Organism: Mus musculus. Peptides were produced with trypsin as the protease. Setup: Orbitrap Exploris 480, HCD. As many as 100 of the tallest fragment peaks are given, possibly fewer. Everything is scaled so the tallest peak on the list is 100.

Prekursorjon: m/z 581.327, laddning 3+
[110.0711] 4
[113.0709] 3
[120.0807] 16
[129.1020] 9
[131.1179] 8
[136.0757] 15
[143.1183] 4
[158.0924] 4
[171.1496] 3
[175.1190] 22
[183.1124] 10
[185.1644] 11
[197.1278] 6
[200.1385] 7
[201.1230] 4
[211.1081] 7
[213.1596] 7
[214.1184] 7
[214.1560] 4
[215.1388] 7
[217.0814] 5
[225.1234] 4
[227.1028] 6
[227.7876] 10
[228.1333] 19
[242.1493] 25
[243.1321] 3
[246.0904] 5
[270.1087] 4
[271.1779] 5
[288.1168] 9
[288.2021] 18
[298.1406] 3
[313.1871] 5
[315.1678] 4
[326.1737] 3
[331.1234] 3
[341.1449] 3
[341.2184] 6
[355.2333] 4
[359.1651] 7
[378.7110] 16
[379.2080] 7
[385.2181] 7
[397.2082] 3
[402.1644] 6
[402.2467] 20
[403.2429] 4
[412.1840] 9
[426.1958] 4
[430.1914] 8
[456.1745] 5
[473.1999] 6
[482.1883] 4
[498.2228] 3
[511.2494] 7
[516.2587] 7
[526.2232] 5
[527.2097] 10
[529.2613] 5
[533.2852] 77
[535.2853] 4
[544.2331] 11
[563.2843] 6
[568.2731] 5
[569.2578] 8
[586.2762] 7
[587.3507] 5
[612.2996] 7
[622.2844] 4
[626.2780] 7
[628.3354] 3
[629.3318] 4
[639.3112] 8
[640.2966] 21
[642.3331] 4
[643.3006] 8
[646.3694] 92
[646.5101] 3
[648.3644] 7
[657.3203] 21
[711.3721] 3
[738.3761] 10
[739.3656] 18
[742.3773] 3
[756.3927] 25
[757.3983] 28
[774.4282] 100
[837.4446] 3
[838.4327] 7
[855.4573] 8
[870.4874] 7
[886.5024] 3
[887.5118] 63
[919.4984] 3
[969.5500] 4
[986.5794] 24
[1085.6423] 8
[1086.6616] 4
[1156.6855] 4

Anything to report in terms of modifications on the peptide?
None to report.

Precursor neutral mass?
M = (m/z − 1.00728) × 3 = 1740.959 Da.

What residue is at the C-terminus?
Arginine, i.e. R.

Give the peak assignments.
774.4282 y6 | 646.3694 y5 | 533.2852 y4 | 887.5118 y7 | 757.3983 y6-NH3 | 756.3927 b8 | 242.1493 internal-LQ | 986.5794 y8 | 175.1190 y1 | 640.2966 b7-NH3 | 657.3203 b7 | 402.2467 y3 | 228.1333 b2 | 288.2021 y2 | 739.3656 b8-NH3 | 185.1644 internal-VL-CO | 738.3761 b8-H2O | 288.1168 internal-SEA | 639.3112 b7-H2O | 855.4573 b9 | 569.2578 b6-NH3 | 1085.6423 y9 | 379.2080 y6-NH3++ | 516.2587 y4-NH3 | 200.1385 a2 | 586.2762 b6 | 385.2181 y3-NH3 | 214.1184 internal-AAA | 211.1081 b2-NH3 | 213.1596 internal-VL | 838.4327 b9-NH3 | 870.4874 y7-NH3 | 341.2184 internal-VLQ | 402.1644 internal-NSEA | 313.1871 internal-AAAV | 246.0904 internal-MN | 217.0814 internal-SE | 271.1779 y2-NH3 | 568.2731 b6-H2O | 158.0924 y1-NH3 | 1156.6855 y10 | 270.1087 internal-SEA-H2O | 355.2333 internal-LQL | 214.1560 internal-LQ-CO | 315.1678 b3 | 426.1958 b4-H2O | 969.5500 y8-NH3 | 837.4446 b9-H2O | 498.2228 b5-NH3 | 298.1406 b3-NH3 | 331.1234 internal-NSE

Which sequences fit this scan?
LNSEAAAVVLQLMNIR, 99%

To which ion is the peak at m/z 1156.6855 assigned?
The peak at m/z 1156.6855 belongs to y10, i.e. the last 10 residues (AVVLQLMNIR), charge 1+.